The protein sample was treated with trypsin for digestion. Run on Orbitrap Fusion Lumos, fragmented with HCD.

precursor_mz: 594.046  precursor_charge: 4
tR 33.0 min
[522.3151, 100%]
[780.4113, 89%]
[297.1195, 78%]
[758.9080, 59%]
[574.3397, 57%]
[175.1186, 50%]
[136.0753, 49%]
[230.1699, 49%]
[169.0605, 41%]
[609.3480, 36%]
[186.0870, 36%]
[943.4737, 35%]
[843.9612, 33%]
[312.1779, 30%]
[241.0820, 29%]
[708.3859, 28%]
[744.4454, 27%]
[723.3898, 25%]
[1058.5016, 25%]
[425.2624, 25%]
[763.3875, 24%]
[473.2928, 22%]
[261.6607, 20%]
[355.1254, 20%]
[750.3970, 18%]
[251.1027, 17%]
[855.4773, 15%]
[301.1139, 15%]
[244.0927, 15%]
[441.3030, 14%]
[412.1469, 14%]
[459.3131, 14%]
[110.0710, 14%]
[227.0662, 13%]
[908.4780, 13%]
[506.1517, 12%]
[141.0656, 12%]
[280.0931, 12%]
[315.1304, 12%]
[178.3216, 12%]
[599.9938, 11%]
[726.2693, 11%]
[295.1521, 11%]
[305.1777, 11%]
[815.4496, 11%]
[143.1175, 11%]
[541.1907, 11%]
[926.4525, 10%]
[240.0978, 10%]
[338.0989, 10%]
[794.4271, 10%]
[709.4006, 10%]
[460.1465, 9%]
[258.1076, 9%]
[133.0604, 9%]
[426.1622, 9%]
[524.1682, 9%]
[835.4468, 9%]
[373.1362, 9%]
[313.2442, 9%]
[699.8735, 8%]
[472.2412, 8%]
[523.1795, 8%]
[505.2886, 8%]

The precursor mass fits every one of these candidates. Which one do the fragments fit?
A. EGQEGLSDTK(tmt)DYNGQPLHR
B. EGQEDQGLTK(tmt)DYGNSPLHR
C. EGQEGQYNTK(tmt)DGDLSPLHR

It is B, EGQEDQGLTK(tmt)DYGNSPLHR.

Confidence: near certain, 99%
Explained peaks: 175.1186 = y1; 312.1779 = y2; 425.2624 = y3; 522.3151 = y4; 261.6607 = y4++; 609.3480 = y5; 305.1777 = y5++; 723.3898 = y6; 780.4113 = y7; 943.4737 = y8; 472.2412 = y8++; 1058.5016 = y9; 708.3859 = y10++; 758.9080 = y11++; 815.4496 = y12++; 843.9612 = y13++; 315.1304 = b3; 295.1521 = y2-NH3; 505.2886 = y4-NH3; 763.3875 = y7-NH3; 926.4525 = y8-NH3; 699.8735 = y10-NH3++; 750.3970 = y11-NH3++; 835.4468 = y13-NH3++; 169.0605 = b2-H2O; 297.1195 = b3-H2O; 426.1622 = b4-H2O; 541.1907 = b5-H2O; 726.2693 = b7-H2O; 186.0870 = int. GQ; 240.0978 = int. QE-H2O; 244.0927 = int. DQ; 258.1076 = int. QE; 301.1139 = int. DQG; 355.1254 = int. QED-H2O; 373.1362 = int. QED; 441.3030 = int. TK(tmt)-H2O; 459.3131 = int. TK(tmt); 473.2928 = int. K(tmt)D; 574.3397 = int. TK(tmt)D; 110.0710 = imm. H; 136.0753 = imm. Y; 230.1699 = cleaved tag